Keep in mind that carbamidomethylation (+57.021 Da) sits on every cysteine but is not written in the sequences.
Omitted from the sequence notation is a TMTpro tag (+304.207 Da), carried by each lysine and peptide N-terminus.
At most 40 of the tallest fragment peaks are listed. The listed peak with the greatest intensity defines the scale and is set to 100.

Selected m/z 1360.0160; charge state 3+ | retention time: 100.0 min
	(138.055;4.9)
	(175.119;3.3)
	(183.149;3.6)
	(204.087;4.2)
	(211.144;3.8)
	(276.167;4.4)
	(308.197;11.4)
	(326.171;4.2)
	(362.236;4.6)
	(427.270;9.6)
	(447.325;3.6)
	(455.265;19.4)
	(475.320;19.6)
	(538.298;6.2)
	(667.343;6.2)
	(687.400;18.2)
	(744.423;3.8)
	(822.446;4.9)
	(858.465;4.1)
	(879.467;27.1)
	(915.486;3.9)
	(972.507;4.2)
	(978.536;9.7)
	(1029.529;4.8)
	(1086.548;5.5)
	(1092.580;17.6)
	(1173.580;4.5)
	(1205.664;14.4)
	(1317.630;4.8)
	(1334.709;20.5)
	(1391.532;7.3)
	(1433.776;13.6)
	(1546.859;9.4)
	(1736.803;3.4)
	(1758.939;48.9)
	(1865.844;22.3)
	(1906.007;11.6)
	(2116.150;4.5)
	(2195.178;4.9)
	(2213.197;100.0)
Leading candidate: GLPN(deam)GGGGGGGSGSSSSSAEPPLFPDIVELNVGGQVYVTR (almost certain)
Modifications: deamidation on N4
Calculated mass: 4077.0252 Da
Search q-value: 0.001
Protein's organism: Rattus norvegicus
Neutral mass: 4077.026 Da
Peak annotations:
- 175.119: y1
- 183.149: internal LP-CO
- 211.144: internal LP
- 276.167: y2
- 308.197: internal PPL
- 326.171: internal LPN(deam)
- 362.236: b1
- 447.325: a2
- 455.265: internal PPLF
- 475.320: b2
- 538.298: y4
- 667.343: internal PPLFPD
- 687.400: b4
- 744.423: b5
- 822.446: y7
- 858.465: b7
- 879.467: y8
- 915.486: b8
- 972.507: b9
- 978.536: y9
- 1029.529: b10
- 1086.548: b11
- 1092.580: y10
- 1173.580: b12
- 1205.664: y11
- 1317.630: b14
- 1334.709: y12
- 1433.776: y13
- 1546.859: y14
- 1736.803: b19
- 1758.939: y16
- 1865.844: b20
- 1906.007: y17
- 2116.150: y19
- 2195.178: y20-H2O
- 2213.197: y20

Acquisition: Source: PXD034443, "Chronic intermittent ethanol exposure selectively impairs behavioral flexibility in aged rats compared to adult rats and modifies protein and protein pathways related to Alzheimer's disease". The origin of the sample is Rattus norvegicus. The protease here was trypsin. Instrument used: Q Exactive HF.